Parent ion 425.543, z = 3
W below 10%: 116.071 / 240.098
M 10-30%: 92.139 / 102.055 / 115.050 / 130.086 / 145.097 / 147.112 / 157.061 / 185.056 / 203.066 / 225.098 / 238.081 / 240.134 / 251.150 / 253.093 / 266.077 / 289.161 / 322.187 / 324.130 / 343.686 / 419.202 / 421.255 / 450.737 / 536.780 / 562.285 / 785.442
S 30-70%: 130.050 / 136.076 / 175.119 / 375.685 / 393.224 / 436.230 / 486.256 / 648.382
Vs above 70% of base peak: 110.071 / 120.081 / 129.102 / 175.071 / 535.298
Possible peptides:
1) DSTADHLVFNR | 99%
PTMs: none; Theoretical neutral mass: 1273.6051 Da; Explained intensity: 63%; Backbone bonds with an ion: 9 of 10; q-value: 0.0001; Taxon: Roseburia intestinalis; Order not shown by the fragments: D1-S2
Identified fragments: 175.119 y1, 289.161 y2, 436.230 y3, 535.298 y4, 648.382 y5, 785.442 y6, 393.224 y6 2+, 450.737 y7 2+, 486.256 y8 2+, 536.780 y9 2+, 203.066 b2, 419.202 y3-NH3, 185.056 b2-H2O, 175.071 a2, 225.098 internal-DH-CO, 251.150 internal-HL, 253.093 internal-DH, 324.130 internal-ADH, 110.071 immonium H, 120.081 immonium F

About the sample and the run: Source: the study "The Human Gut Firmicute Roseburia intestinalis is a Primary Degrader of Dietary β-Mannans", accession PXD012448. Sampled organism(s): Roseburia intestinalis L1-82. The sample: strain: L1-82; genome: PRJNA30005; medium: YCFA with 0.5% glucose; time: mid-exponential phase. Proteins were proteolysed with trypsin. Instrument: Q Exactive; fragmentation: HCD.